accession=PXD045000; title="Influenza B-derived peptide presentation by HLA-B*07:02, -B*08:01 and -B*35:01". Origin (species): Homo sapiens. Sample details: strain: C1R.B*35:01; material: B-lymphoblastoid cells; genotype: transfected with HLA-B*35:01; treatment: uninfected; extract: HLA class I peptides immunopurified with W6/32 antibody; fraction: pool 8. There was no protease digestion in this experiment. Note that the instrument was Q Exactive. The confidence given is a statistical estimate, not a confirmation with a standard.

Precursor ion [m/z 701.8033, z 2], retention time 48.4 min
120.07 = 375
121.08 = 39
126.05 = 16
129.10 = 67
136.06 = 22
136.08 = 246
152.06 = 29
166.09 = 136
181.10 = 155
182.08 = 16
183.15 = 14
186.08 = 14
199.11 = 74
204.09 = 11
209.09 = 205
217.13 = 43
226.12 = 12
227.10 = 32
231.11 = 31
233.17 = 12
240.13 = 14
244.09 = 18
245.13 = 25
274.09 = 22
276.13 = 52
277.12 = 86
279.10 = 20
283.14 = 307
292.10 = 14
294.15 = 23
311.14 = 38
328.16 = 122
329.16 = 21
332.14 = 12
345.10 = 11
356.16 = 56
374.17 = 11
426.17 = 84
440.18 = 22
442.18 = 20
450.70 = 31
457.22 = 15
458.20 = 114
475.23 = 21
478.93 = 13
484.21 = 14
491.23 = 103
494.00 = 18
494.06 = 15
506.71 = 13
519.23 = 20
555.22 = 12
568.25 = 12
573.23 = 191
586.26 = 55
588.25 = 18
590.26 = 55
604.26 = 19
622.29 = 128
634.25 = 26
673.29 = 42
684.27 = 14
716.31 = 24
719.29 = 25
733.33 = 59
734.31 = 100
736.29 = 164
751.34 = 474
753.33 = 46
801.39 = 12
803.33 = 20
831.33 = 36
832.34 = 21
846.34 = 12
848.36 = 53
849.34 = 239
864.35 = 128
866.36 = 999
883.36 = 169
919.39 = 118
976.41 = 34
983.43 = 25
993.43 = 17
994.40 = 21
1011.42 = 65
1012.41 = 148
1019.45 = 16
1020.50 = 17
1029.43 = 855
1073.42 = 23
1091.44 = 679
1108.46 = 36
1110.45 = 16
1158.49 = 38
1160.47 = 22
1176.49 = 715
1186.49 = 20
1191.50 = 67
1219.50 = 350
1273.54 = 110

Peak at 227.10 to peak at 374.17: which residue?
A gap of 147.07 fits phenylalanine (F), residue mass 147.07.

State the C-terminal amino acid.
It is phenylalanine (F).

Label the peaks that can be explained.
y1 +F 166.09, y2 +Q 294.15, y5 +RGD 622.29, y6 +E 751.34, y7 +D 866.36, y8 +Y 1029.43, y9 +F 1176.49, y10 +P 1273.54, b2 +EP 227.10, b3 +F 374.17, y2-18 276.13, y2-17 277.12, y6-18 733.33, y6-17 734.31, y7-18 848.36, y7-17 849.34, y8-18 1011.42, y8-17 1012.41, y8-17^2 506.71, y9-18 1158.49, b2-18 209.09, b3-18 356.16, b4-18 519.23, b5-18 634.25, b7-18 919.39, b8-18 976.41, b9-18 1091.44, b10-18 1219.50, a2 199.11, int(PF-28) 217.13, int(DQ) 244.09, int(PF) 245.13, int(YD) 279.10, int(FY-28) 283.14, int(FY) 311.14, int(RGD) 329.16, int(FYD) 426.17, int(RGDQ) 457.22, int(DERG) 458.20, imm Y 136.08

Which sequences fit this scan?
  EPFYDERGDQF, probability 99%

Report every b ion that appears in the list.
b2 and b3.

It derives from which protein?
Calcium/calmodulin-dependent protein kinase type IV (CAMK4, Q16566), residues 239 to 249.